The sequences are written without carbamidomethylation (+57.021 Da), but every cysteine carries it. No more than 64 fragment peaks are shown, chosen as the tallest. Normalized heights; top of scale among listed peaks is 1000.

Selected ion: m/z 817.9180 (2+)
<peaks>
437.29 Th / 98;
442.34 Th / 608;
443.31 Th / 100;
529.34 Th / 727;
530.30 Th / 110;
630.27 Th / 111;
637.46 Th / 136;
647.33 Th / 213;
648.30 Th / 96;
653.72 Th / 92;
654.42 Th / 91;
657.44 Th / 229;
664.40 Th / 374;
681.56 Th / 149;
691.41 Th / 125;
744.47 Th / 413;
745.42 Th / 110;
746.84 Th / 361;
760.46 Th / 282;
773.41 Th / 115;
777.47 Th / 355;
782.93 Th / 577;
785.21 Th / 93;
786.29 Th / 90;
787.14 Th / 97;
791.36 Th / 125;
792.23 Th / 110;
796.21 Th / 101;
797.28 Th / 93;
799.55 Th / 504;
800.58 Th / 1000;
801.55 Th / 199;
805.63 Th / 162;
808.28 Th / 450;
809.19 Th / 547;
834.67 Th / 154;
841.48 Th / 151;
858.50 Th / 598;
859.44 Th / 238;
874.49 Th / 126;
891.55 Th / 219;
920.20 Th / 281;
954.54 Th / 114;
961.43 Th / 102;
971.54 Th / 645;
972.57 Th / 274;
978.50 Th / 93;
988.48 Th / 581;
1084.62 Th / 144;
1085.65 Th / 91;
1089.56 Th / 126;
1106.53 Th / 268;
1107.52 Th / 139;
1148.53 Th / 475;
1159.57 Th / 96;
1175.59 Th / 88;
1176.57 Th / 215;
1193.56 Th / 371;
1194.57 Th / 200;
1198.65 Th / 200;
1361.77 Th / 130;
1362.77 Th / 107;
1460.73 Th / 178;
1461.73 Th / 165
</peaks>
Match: CIYNLLNSQSPAVR
How sure: confident, 99%
Modified residues: only the fixed ones
Monoisotopic mass: 1633.8246 Da
Precursor error: -1.9 ppm
Explained intensity: 60%
Bonds covered: 10 of 13
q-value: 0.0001
Residues whose order the peaks leave open: C1-I2, P11-V13
Fragment assignments: 442.34 = y4, 529.34 = y5, 657.44 = y6, 744.47 = y7, 858.50 = y8, 971.54 = y9, 1084.62 = y10, 1198.65 = y11, 1361.77 = y12, 681.56 = y12++, 437.29 = b3, 664.40 = b5, 777.47 = b6, 891.55 = b7, 978.50 = b8, 1106.53 = b9, 1193.56 = b10, 1460.73 = b13, 841.48 = y8-NH3, 954.54 = y9-NH3, 647.33 = b5-NH3, 760.46 = b6-NH3, 874.49 = b7-NH3, 961.43 = b8-NH3, 1089.56 = b9-NH3, 1175.59 = b10-H2O, 1176.57 = b10-NH3, 809.19 = p-H2O++, 443.31 = y4 isotope, 530.30 = y5 isotope, 648.30 = b5-NH3 isotope, 745.42 = y7 isotope, 859.44 = y8 isotope, 972.57 = y9 isotope, 1085.65 = y10 isotope, 1107.52 = b9 isotope, 1194.57 = b10 isotope, 1362.77 = y12 isotope, 1461.73 = b13 isotope

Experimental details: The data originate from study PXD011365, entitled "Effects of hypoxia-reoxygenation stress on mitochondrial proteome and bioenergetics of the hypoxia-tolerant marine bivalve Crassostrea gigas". Origin (species): Magallana gigas. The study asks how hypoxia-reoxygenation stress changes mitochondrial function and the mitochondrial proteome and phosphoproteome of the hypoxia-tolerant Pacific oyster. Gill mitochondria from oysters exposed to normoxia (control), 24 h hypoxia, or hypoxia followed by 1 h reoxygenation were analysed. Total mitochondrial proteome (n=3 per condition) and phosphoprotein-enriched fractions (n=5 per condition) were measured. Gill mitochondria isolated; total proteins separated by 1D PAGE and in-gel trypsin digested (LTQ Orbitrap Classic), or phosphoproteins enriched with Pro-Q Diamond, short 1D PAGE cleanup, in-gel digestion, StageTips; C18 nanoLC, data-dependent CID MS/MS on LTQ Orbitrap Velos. Recorded for this sample: material: gill mitochondria; extract: phosphoprotein-enriched mitochondrial proteins. Proteins were subjected to digestion with trypsin. Low-resolution MS/MS; allow 0.5 m/z on fragment masses.